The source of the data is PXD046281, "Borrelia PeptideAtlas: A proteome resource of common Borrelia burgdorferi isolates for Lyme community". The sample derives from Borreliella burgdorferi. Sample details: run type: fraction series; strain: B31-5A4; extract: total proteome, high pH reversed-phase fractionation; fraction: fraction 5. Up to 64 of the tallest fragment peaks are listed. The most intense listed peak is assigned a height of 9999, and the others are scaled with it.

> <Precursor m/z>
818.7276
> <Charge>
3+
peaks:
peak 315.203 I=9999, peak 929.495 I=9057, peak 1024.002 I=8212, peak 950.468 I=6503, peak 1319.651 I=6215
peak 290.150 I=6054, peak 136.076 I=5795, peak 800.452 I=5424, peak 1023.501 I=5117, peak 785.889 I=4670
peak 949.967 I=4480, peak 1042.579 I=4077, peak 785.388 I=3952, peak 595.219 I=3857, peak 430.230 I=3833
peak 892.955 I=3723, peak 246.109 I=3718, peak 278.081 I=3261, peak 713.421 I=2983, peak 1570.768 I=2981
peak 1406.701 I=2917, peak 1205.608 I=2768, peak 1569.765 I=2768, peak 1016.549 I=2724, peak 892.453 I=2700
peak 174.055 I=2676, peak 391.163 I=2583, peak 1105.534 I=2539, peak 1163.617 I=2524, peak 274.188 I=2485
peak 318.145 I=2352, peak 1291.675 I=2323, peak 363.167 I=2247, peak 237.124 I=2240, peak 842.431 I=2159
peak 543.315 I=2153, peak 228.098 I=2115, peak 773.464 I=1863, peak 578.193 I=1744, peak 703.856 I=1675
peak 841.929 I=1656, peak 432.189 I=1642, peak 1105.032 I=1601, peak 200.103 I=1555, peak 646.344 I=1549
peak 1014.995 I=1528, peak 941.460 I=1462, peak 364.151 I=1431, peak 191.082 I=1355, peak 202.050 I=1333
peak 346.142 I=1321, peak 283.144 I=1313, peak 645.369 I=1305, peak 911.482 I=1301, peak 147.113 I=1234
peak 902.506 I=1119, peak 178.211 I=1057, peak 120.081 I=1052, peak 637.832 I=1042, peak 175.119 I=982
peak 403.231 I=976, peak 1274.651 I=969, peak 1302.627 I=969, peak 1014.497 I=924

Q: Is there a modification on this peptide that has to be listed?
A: Yes, the peptide is modified: deamidation on N10.

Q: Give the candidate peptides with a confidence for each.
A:
1) SGTYFDTIYN[Deamidated]QFNEKNKEVR - almost certain

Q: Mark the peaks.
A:
mz,ion
1024.002,y16²⁺+i
950.468,y15²⁺+i
136.076,imm. Y
1023.501,y16²⁺
785.889,y12²⁺+i
949.967,y15²⁺
785.388,y12²⁺
892.955,y14²⁺+i
246.109,b3
1570.768,y12+i
1406.701,y11
1569.765,y12
1016.549,y8
892.453,y14²⁺
391.163,b4-H2O
1105.534,y17²⁺+i
1163.617,y9
274.188,y2
1291.675,y10
842.431,y13²⁺+i
228.098,b3-H2O
773.464,y6
703.856,y11²⁺
841.929,y13²⁺
1105.032,y17²⁺
646.344,y10²⁺
1014.995,y16-NH3²⁺
941.460,y15-NH3²⁺
364.151,int. FDT
346.142,int. FDT-H2O
645.369,y5
902.506,y7
120.081,imm. F
637.832,y10-NH3²⁺
175.119,y1
403.231,y3
1274.651,y10-NH3
1014.497,y16-H2O²⁺

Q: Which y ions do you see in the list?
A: y1, y2, y3, y5, y6, y7, y8, y9, y10, y11, y12, y13, y14, y15, y16 and y17.

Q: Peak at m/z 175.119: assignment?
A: At m/z 175.119: y1, corresponding to the last residue (R), charge 1+.

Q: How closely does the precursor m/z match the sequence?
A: The m/z calculates to 818.7239, so the error is +4.5 ppm.